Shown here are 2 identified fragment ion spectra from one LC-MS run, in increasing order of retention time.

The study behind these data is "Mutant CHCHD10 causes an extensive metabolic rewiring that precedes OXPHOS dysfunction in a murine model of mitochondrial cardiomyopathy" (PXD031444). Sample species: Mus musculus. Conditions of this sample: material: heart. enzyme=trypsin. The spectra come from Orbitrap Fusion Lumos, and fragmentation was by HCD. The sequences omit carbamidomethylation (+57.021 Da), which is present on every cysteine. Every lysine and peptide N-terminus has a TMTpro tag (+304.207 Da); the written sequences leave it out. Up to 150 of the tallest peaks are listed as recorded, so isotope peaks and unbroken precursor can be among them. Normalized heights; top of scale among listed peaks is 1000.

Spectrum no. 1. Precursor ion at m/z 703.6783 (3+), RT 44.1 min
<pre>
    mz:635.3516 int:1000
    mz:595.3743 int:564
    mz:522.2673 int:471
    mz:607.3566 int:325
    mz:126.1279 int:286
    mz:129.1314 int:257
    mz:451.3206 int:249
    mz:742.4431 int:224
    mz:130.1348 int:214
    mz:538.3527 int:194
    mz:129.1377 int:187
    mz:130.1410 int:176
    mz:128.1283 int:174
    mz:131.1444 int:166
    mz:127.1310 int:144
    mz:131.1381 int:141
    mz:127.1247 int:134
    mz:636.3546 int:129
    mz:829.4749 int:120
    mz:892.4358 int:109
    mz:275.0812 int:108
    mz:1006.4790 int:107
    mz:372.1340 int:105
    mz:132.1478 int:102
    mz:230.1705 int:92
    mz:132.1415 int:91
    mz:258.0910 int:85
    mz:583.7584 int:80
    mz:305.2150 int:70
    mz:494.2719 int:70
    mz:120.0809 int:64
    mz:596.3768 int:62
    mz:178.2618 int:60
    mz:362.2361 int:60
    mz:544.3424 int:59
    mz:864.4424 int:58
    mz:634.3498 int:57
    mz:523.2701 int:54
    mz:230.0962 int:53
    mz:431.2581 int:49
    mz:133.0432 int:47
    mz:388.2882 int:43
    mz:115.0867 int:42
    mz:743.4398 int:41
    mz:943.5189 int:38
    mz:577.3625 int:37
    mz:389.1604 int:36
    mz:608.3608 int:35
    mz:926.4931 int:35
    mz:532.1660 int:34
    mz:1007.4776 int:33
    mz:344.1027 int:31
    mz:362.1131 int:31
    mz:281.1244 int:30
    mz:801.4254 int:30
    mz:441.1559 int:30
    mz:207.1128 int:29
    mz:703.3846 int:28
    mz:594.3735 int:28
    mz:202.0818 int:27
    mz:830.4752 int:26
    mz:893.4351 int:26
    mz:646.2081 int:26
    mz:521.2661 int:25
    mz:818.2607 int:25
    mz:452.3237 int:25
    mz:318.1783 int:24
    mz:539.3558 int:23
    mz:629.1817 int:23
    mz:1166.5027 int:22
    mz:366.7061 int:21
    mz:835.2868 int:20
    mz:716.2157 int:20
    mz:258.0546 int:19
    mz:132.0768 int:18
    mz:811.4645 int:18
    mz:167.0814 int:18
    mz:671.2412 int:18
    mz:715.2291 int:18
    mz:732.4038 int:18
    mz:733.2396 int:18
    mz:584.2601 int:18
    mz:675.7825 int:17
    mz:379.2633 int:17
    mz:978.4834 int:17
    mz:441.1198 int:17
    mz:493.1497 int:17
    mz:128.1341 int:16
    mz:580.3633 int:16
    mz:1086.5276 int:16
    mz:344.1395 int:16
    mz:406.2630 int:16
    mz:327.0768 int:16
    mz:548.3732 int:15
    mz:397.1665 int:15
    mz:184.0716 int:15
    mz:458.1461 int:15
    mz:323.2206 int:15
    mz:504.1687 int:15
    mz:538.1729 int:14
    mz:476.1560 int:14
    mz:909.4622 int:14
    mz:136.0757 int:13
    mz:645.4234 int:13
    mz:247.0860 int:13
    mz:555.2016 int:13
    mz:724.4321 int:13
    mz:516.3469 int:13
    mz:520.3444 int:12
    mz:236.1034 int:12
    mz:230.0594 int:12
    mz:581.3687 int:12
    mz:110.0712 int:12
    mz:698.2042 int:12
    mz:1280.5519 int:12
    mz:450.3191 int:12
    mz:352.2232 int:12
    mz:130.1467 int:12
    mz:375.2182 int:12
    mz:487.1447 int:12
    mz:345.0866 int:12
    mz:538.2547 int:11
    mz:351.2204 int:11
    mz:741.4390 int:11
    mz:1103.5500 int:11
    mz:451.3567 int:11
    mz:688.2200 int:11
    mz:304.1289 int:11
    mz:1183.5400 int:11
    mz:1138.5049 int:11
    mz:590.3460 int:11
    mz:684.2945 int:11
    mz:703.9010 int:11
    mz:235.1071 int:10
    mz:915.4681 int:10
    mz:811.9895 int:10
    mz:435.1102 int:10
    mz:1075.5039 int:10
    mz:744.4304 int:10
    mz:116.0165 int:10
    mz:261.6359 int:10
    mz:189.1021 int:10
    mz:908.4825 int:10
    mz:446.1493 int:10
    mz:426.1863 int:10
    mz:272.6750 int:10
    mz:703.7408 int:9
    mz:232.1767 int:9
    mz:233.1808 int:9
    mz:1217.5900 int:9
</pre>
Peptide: GCLPCNCNSFGSK
Chance of being right: 0.99
Other candidates: none close
Peaks accounted for: immonium F 120.0809, reporter ion 126.1279, reporter ion 127.1247, reporter ion 127.1310, reporter ion 128.1283, reporter ion 128.1341, reporter ion 129.1314, reporter ion 129.1377, reporter ion 130.1348, reporter ion 130.1410, reporter ion 130.1467, reporter ion 131.1381, reporter ion 131.1444, reporter ion 132.1415, reporter ion 132.1478, immonium C(cam) 133.0432, NS-H2O internal 184.0716, NS internal 202.0818, SF-CO internal 207.1128, PC-CO internal 230.0962, SF internal 235.1071, CN-CO internal 247.0860, PC internal 258.0910, CN internal 275.0812, whole tag 305.2150, CNS-H2O internal 344.1027, CNS internal 362.1131, b1 362.2361, PCN internal 372.1340, CNC internal 435.1102, y1 451.3206, y1 M+1 452.3237, NCNS internal 476.1560, a2 494.2719, y2-H2O 520.3444, b2 522.2673, b2 M+1 523.2701, PCNC internal 532.1660, y2 538.3527, y2 M+1 539.3558, y3-H2O 577.3625, y3 595.3743, y3 M+1 596.3768, a3 607.3566, a3 M+1 608.3608, b3 635.3516, b3 M+1 636.3546, PCNCN internal 646.2081, y4-H2O 724.4321, b4 732.4038, PCNCNS internal 733.2396, y4 742.4431, y4 M+1 743.4398, y5-H2O 811.4645, y5 829.4749, y5 M+1 830.4752, a5 864.4424, b5 892.4358, b5 M+1 893.4351, y6-NH3 926.4931, y6 943.5189, a6 978.4834, b6 1006.4790, b6 M+1 1007.4776, y7-NH3 1086.5276, y7 1103.5500, b7 1166.5027, y8 1217.5900, b8 1280.5519

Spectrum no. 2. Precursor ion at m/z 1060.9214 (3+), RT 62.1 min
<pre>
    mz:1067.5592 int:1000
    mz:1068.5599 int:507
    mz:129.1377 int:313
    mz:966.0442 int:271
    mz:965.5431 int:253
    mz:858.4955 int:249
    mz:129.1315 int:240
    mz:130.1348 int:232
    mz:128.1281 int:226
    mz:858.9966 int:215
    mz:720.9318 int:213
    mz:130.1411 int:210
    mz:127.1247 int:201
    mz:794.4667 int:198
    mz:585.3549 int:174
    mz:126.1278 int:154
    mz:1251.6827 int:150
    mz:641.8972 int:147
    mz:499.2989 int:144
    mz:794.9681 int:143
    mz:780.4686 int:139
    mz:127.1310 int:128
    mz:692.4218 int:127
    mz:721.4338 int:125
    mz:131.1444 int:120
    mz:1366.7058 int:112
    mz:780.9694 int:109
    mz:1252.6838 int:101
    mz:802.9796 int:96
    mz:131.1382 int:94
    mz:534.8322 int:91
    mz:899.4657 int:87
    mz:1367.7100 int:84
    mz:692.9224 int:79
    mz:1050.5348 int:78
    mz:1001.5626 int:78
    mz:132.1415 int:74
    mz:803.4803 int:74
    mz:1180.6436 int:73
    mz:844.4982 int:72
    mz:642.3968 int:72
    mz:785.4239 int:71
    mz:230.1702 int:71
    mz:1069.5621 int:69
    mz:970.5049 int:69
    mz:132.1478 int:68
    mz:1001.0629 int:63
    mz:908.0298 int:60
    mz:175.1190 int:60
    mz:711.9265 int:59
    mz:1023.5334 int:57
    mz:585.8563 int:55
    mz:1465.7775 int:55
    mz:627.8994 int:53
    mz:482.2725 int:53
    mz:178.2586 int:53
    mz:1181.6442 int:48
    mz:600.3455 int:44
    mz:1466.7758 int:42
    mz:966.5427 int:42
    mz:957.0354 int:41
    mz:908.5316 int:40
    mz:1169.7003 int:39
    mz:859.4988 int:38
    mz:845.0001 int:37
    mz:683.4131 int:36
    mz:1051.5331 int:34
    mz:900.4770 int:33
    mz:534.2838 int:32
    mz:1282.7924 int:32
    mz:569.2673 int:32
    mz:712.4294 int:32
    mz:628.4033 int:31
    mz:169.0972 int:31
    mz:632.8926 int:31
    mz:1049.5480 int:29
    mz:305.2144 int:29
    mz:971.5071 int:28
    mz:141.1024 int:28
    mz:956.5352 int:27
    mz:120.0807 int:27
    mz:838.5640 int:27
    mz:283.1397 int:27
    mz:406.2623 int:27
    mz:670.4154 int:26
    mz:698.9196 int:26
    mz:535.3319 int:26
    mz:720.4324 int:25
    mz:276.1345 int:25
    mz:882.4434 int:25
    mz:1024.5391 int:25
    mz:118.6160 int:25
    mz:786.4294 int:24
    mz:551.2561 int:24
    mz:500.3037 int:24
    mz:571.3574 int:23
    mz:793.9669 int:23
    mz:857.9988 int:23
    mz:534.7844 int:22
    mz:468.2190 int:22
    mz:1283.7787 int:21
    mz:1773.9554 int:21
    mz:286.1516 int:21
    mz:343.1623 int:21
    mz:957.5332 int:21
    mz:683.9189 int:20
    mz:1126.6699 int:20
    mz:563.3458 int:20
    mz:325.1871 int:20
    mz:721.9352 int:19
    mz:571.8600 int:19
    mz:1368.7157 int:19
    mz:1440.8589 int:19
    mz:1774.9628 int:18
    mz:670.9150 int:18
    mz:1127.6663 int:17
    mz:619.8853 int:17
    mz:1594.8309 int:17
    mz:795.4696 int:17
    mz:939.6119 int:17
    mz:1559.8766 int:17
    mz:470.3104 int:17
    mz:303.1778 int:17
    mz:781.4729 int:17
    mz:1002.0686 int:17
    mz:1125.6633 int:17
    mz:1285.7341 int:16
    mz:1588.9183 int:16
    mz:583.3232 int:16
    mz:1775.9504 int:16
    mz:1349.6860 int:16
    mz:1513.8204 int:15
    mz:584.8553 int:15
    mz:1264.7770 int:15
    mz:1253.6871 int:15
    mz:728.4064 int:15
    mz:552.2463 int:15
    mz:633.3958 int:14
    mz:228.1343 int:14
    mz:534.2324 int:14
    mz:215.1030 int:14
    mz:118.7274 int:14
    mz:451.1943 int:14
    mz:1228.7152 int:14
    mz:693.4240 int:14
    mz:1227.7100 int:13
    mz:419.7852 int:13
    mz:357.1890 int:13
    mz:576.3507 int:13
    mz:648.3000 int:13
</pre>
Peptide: TKTETITGFQVDAIPANGQTPVQR
Chance of being right: 0.99
Other candidates: none close
Peaks accounted for: immonium F 120.0807, reporter ion 126.1278, reporter ion 127.1247, reporter ion 127.1310, reporter ion 128.1281, reporter ion 129.1315, reporter ion 129.1377, reporter ion 130.1348, reporter ion 130.1411, reporter ion 131.1382, reporter ion 131.1444, reporter ion 132.1415, reporter ion 132.1478, PA-CO internal 141.1024, PA internal 169.0972, y1 175.1190, VD internal 215.1030, QV internal 228.1343, FQ internal 276.1345, PAN internal 283.1397, y2-NH3 286.1516, y2 303.1778, whole tag 305.2144, PVQ internal 325.1871, QVD internal 343.1623, b1 406.2623, b2 2+ 419.7852, PANGQ internal 468.2190, b3 2+ 470.3104, y4-NH3 482.2725, y4 499.2989, y4 M+1 500.3037, y10 2+ 534.2838, y10 2+ M+1 534.7844, b4 2+ 534.8322, b4 2+ M+1 535.3319, PANGQT internal 569.2673, b5-H2O 2+ 576.3507, y5-NH3 583.3232, b5 2+ 585.3549, b5 2+ M+1 585.8563, y5 600.3455, b6-H2O 2+ 632.8926, b6-H2O 2+ M+1 633.3958, b6 2+ 641.8972, b6 2+ M+1 642.3968, b7-H2O 2+ 683.4131, b7-H2O 2+ M+1 683.9189, b7 2+ 692.4218, b7 2+ M+1 692.9224, b7 2+ M+2 693.4240, b8-H2O 2+ 711.9265, b8-H2O 2+ M+1 712.4294, b8 2+ 720.9318, b8 2+ M+1 721.4338, b8 2+ M+2 721.9352, y6 728.4064, y7 785.4239, y7 M+1 786.4294, b9 2+ 794.4667, b9 2+ M+1 794.9681, b9 2+ M+2 795.4696, b2 838.5640, b10 2+ 858.4955, b10 2+ M+1 858.9966, b10 2+ M+2 859.4988, y8-NH3 882.4434, y8 899.4657, y8 M+1 900.4770, b11 2+ 908.0298, b11 2+ M+1 908.5316, b3 939.6119, b12-H2O 2+ 956.5352, b12-NH3 2+ 957.0354, b12-NH3 2+ M+1 957.5332, b12 2+ 965.5431, b12 2+ M+1 966.0442, b12 2+ M+2 966.5427, y9 970.5049, y9 M+1 971.5071, b13 2+ 1001.0629, b13 2+ M+1 1001.5626, b13 2+ M+2 1002.0686, y10-H2O 1049.5480, y10-NH3 1050.5348, y10-NH3 M+1 1051.5331, y10 1067.5592, y10 M+1 1068.5599, y10 M+2 1069.5621, b5 1169.7003, y11 1180.6436, y11 M+1 1181.6442, y12 1251.6827, y12 M+1 1252.6838, y12 M+2 1253.6871, b6-H2O 1264.7770, b6 1282.7924, y13-NH3 1349.6860, y13 1366.7058, y13 M+1 1367.7100, y13 M+2 1368.7157, b8 1440.8589, y14 1465.7775, y14 M+1 1466.7758